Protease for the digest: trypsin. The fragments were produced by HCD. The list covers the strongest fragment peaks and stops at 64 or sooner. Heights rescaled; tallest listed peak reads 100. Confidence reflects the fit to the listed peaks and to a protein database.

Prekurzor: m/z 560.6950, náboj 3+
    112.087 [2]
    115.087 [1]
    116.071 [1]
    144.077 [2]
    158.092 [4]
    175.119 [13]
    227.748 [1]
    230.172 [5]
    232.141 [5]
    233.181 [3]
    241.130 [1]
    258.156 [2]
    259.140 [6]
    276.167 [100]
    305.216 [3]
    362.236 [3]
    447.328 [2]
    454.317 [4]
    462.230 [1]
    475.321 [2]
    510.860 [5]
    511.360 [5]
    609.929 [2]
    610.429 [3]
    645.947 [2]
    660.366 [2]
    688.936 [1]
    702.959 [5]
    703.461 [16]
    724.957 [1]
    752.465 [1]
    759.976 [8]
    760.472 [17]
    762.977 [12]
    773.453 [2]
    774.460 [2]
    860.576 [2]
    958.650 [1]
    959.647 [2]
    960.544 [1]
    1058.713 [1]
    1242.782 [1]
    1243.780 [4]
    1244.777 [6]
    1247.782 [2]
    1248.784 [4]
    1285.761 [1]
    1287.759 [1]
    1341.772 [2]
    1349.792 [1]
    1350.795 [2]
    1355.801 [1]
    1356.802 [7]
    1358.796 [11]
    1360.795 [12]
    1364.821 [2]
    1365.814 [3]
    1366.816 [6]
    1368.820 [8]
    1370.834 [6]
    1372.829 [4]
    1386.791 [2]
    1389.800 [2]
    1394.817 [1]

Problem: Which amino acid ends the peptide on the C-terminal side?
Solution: Arginine, R.

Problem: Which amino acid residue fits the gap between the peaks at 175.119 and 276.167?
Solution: Gap 101.048: threonine (T), residue mass 101.048.

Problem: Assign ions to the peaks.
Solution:
- 175.119: y1
- 276.167: y2
- 462.230: y4
- 660.366: y6
- 773.453: y7
- 362.236: b1
- 475.321: b2
- 454.317: b3++
- 510.860: b4++
- 609.929: b6++
- 702.959: b8++
- 158.092: y1-NH3
- 258.156: y2-H2O
- 259.140: y2-NH3
- 447.328: a2
- 112.087: immonium R-NH3
- 305.216: tag ion
- 511.360: b4++ isotope

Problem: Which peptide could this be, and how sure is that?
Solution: [+304.2071]-GIK[+304.2071]LVVADTR
Estimated probability: 0.99
Not ruled out: none

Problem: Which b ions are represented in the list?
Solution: b1, b2, b3, b4, b6 and b8.